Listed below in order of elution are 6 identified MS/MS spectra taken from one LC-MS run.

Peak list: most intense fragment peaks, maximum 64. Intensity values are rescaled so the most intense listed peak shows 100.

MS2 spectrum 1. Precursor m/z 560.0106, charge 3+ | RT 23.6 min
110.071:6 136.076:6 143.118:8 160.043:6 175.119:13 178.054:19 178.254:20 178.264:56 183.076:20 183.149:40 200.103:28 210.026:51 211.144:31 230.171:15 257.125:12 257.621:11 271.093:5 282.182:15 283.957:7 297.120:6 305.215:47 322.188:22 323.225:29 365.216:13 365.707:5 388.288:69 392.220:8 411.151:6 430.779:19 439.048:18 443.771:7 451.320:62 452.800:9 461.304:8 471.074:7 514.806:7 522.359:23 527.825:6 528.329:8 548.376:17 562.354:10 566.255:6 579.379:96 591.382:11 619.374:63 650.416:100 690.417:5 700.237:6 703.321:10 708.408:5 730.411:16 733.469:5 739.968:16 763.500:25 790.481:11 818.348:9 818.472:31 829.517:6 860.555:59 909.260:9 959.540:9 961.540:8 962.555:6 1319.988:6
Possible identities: {"AQGEK[TMTpro]PLAGAK[TMTpro]": "99%"}
Calculated mass: 1677.0070 Da; Error: +1.7 ppm; Residues the ladder does not order: A1-Q2, E4-K5
Annotation:
* 183.076 = b2-NH3
* 200.103 = b2
* 257.125 = b3
* 282.182 = int. PLA
* 305.215 = whole tag
* 430.779 = y6++
* 451.320 = y1
* 514.806 = b7++
* 522.359 = y2
* 562.354 = y3-NH3
* 579.379 = y3
* 619.374 = int. GEK[TMTpro]
* 650.416 = y4
* 739.968 = y9++
* 763.500 = y5
* 818.472 = b5
* 860.555 = y6

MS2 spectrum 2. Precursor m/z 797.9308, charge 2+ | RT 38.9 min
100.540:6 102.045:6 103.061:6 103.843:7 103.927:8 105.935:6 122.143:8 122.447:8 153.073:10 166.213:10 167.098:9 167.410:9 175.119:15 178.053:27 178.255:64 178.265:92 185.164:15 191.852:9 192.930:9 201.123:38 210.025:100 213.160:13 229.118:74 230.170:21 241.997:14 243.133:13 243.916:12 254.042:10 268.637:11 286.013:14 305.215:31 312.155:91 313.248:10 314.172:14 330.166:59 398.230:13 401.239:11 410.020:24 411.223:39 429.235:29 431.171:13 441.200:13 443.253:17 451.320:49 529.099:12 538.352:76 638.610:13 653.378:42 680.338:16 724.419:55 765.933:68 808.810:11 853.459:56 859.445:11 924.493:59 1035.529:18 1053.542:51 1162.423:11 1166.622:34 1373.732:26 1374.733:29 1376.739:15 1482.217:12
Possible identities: {"VETVIEAEADSK[TMTpro]": "99%"}
Calculated mass: 1593.8422 Da; Error: +3.0 ppm; Source protein: Titin (Ttn, A2ASS6); Protein's organism: Mus musculus; Residues the ladder does not order: V1-E2
Annotation:
* 185.164 = int. VI-CO
* 201.123 = a2
* 213.160 = int. VI
* 229.118 = b2
* 243.133 = int. IE
* 305.215 = whole tag
* 312.155 = b3-H2O
* 314.172 = int. IEA
* 330.166 = b3
* 401.239 = a4
* 411.223 = b4-H2O
* 429.235 = b4
* 443.253 = int. ETVI
* 451.320 = y1
* 538.352 = y2
* 653.378 = y3
* 724.419 = y4
* 853.459 = y5
* 924.493 = y6
* 1035.529 = y7-H2O
* 1053.542 = y7
* 1166.622 = y8

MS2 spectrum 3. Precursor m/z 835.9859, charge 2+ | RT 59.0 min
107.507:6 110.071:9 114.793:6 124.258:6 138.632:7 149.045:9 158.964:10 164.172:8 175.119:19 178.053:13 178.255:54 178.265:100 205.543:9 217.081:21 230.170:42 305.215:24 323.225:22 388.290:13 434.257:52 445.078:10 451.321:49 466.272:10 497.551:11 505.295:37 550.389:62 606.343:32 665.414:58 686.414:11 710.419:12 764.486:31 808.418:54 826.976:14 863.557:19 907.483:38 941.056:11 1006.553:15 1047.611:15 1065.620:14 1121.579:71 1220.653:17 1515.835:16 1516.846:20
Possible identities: {"[TMTpro]-EATW[Oxidation]VVDVK[TMTpro]": "90%"}
Calculated mass: 1669.9536 Da; Error: +2.2 ppm; Source protein: Sterol carrier protein 2 (Scp2, P32020); Protein's organism: Mus musculus; Residues the ladder does not order: none
Annotation:
* 305.215 = whole tag
* 434.257 = b1
* 451.321 = y1
* 505.295 = b2
* 550.389 = y2
* 606.343 = b3
* 665.414 = y3
* 764.486 = y4
* 808.418 = b4
* 826.976 = p-H2O++
* 863.557 = y5
* 907.483 = b5
* 1006.553 = b6
* 1047.611 = y6-H2O
* 1065.620 = y6
* 1121.579 = b7
* 1220.653 = b8

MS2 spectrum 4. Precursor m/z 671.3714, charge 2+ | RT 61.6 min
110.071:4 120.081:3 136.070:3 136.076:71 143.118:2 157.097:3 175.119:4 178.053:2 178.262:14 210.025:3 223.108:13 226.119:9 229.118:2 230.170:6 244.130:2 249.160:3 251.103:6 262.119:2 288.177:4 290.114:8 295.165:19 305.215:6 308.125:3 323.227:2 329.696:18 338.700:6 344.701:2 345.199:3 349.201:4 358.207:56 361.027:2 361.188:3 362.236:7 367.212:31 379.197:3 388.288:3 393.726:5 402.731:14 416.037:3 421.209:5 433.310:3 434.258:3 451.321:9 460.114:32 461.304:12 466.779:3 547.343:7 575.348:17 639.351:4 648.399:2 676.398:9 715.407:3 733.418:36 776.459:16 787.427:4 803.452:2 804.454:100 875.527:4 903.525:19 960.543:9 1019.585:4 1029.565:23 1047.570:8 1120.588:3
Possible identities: {"[TMTpro]-GVNTGAVGSYI": "99%"}
Calculated mass: 1340.7261 Da; Error: +1.6 ppm; Source protein: Cysteine-rich protein 2 (Crip2, Q9DCT8); Protein's organism: Mus musculus; Residues the ladder does not order: Y10-I11
Annotation:
* 136.076 = Imm-Y
* 157.097 = int. VG
* 223.108 = int. SY-CO
* 226.119 = int. VGS-H2O
* 244.130 = int. VGS
* 251.103 = int. SY
* 290.114 = int. GSY-H2O
* 295.165 = y2
* 305.215 = whole tag
* 308.125 = int. GSY
* 362.236 = b1
* 421.209 = y4-H2O
* 433.310 = a2
* 461.304 = b2
* 575.348 = b3
* 648.399 = a4
* 676.398 = b4
* 715.407 = b5-H2O
* 733.418 = b5
* 776.459 = a6
* 787.427 = b6-NH3
* 804.454 = b6
* 875.527 = a7
* 903.525 = b7
* 960.543 = b8
* 1019.585 = a9
* 1029.565 = b9-H2O
* 1047.570 = b9

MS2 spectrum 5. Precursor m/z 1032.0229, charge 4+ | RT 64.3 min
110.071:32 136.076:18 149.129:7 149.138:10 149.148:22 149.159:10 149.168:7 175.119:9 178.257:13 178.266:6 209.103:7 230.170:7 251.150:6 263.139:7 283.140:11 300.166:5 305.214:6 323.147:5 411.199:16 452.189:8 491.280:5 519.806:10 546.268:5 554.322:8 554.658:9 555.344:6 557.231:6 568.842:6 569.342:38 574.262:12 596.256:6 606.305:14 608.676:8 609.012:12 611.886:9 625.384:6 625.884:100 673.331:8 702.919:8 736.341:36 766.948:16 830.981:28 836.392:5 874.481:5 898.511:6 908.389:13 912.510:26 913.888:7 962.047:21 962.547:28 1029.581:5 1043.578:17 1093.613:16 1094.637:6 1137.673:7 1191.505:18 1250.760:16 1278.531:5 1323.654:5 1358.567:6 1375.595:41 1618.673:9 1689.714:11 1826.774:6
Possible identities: {"[TMTpro]-ADDK[TMTpro]VLPGQQYVYVLHANEPSPGEGDSNC[Carbamidomethyl]VTR isolated at M+1": "99%"}
Calculated mass: 4123.0566 Da; Source protein: Ceruloplasmin (Cp, Q61147); Protein's organism: Mus musculus; Residues the ladder does not order: A1-D2, P7-G8, V14-L15, N18-E19, P22-E24, G25-D26, S27-T31
Annotation:
* 110.071 = Imm-H
* 136.076 = Imm-Y
* 175.119 = y1
* 209.103 = int. HA
* 251.150 = int. LH
* 263.139 = int. YV
* 283.140 = int. PGQ
* 305.214 = whole tag
* 323.147 = int. HAN
* 411.199 = int. PGQQ
* 452.189 = int. HANE
* 491.280 = b2
* 519.806 = b4++
* 569.342 = b5++
* 574.262 = int. PGQQY
* 596.256 = y11++
* 606.305 = b3
* 625.884 = b6++
* 673.331 = int. PGQQYV
* 702.919 = b8++
* 736.341 = y6
* 766.948 = b9++
* 830.981 = b10++
* 908.389 = y8
* 912.510 = b11++
* 913.888 = y17++
* 962.047 = b12++
* 962.547 = b12++ iso1
* 1043.578 = b13++
* 1137.673 = b5
* 1191.505 = y11
* 1250.760 = b6
* 1278.531 = y12
* 1358.567 = y13-NH3
* 1375.595 = y13
* 1618.673 = y15
* 1689.714 = y16
* 1826.774 = y17

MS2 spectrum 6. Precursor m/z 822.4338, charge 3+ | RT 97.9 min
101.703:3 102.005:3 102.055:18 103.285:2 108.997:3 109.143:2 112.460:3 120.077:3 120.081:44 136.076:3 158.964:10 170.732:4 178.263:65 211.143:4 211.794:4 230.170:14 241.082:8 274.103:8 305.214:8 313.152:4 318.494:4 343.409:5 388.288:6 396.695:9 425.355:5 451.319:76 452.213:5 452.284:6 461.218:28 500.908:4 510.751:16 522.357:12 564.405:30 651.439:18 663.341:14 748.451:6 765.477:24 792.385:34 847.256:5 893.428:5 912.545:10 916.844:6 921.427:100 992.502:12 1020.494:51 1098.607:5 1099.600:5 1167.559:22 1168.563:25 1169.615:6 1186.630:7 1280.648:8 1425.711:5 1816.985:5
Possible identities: {"[TMTpro]-FD[Dehydrated]GGEEVFLSGEFNSLK[TMTpro]": "85%"}
Calculated mass: 2464.2771 Da; Error: +1.0 ppm; Source protein: 2,4-dienoyl-CoA reductase [(3E)-enoyl-CoA-producing], mitochondrial (Decr1, Q9CQ62); Protein's organism: Mus musculus; Residues the ladder does not order: D2-G4, G11-E12
Annotation:
* 102.055 = Imm-E
* 120.081 = Imm-F
* 274.103 = int. SGE
* 305.214 = whole tag
* 451.319 = y1
* 452.284 = b1
* 564.405 = y2
* 651.439 = y3
* 663.341 = b4
* 748.451 = y4-NH3
* 765.477 = y4
* 792.385 = b5
* 893.428 = a6
* 912.545 = y5
* 921.427 = b6
* 992.502 = a7
* 1020.494 = b7
* 1098.607 = y7
* 1167.559 = b8
* 1168.563 = b8 iso1
* 1280.648 = b9

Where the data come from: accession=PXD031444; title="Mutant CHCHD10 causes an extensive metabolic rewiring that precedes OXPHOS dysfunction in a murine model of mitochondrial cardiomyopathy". The specimen is from Mus musculus. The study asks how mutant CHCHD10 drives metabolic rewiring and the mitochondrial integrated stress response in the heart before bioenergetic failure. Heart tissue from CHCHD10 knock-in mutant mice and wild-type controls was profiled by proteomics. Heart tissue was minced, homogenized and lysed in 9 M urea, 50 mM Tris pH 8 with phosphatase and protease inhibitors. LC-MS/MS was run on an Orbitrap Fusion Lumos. Recorded for this sample: material: heart. Enzymatic digestion was performed using trypsin. The measurements used Orbitrap Fusion Lumos as the mass spectrometer and HCD for fragmentation.